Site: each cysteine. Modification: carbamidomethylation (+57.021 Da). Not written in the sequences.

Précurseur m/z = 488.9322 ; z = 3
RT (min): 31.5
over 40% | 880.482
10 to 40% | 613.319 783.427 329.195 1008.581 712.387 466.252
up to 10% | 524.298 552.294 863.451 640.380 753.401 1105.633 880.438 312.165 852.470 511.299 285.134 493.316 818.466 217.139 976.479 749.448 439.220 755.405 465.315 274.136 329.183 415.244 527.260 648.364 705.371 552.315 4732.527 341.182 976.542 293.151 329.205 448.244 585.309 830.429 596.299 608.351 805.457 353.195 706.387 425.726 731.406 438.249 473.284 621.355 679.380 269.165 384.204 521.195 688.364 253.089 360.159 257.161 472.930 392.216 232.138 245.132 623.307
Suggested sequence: MLDPKPAVFHPGR
Assignment confidence: very strong, 99%
Mods: none
Precursor error: +2.7 ppm
Intensity explained: 74%
Bond coverage: 10 of 12
Peak assignments: 217.139: a2, 232.138: y2, 245.132: b2, 285.134: internal FH, 293.151: b5^2, 312.165: y3-17, 329.195: y3, 341.182: internal DPK, 360.159: b3, 384.204: internal VFH, 392.216: y7^2, 448.244: y4-18, 466.252: y4, 493.316: internal PKPAV, 552.294: internal PAVFH, 585.309: b5, 596.299: y5-17, 613.319: y5, 640.380: internal PKPAVF, 712.387: y6, 753.401: b7, 783.427: y7, 852.470: b8, 863.451: y8-17, 880.482: y8, 1008.581: y9, 1105.633: y10

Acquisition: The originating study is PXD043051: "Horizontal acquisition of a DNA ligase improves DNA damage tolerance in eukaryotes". Biological source: Adineta vaga. Sample conditions: material: whole animal soluble protein extract. The protein sample was treated with trypsin for digestion. Spectra from timsTOF Pro.